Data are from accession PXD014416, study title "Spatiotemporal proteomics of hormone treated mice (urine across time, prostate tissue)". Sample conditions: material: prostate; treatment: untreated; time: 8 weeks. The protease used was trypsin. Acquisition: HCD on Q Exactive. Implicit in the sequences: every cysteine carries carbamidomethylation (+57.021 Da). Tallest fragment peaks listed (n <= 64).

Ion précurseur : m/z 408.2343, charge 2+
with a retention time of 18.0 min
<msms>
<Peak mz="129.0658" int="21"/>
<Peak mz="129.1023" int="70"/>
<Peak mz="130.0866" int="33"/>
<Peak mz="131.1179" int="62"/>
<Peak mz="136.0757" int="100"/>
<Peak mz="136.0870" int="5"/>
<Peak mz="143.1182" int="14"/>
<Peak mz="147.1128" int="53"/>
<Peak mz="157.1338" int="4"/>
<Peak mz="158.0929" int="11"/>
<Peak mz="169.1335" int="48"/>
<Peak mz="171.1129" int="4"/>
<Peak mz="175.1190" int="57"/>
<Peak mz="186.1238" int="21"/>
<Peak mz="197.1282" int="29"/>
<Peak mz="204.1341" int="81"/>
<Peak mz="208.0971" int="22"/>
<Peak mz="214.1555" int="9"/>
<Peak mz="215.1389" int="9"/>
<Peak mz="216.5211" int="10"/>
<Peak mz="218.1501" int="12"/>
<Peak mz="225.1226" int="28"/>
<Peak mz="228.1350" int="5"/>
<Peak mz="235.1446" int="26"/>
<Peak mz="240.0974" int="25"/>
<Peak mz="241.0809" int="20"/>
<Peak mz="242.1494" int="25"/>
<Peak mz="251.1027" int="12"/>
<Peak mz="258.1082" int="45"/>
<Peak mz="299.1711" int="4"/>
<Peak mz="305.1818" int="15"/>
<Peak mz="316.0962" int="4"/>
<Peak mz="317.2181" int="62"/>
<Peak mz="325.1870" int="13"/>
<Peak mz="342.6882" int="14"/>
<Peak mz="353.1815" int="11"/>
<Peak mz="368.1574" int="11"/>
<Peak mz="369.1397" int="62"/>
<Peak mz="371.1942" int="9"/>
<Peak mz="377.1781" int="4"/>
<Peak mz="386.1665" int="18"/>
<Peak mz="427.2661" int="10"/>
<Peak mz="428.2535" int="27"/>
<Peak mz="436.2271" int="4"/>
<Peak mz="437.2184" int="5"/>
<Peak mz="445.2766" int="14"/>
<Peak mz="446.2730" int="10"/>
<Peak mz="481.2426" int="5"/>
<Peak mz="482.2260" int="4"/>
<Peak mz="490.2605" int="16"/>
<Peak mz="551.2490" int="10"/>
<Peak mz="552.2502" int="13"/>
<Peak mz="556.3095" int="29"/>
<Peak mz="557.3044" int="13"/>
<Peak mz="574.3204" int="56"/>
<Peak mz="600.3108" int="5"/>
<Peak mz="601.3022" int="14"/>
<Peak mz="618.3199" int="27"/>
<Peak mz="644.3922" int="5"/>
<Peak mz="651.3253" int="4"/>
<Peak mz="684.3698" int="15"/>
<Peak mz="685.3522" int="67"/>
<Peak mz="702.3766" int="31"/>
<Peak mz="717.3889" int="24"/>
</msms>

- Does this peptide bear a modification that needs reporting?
  No modifications to list.

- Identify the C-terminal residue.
  Lysine, symbol K.

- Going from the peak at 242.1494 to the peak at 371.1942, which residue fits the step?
  The interval measures 129.0448 and matches glutamate (E), residue mass 129.0426.

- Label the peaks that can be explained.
  147.1128 → y1
204.1341 → y2
317.2181 → y3
445.2766 → y4
574.3204 → y5
702.3766 → y6
242.1494 → b2
371.1942 → b3
129.1023 → y1-18
130.0866 → y1-17
186.1238 → y2-18
427.2661 → y4-18
428.2535 → y4-17
556.3095 → y5-18
684.3698 → y6-18
685.3522 → y6-17
342.6882 → y6-18^2
225.1226 → b2-17
353.1815 → b3-18
481.2426 → b4-18
482.2260 → b4-17
214.1555 → a2
299.1711 → QLG internal
368.1574 → QEQ-18 internal
386.1665 → QEQ internal

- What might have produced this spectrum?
  LQEQLGK
Assignment confidence: very strong
Other possibilities: none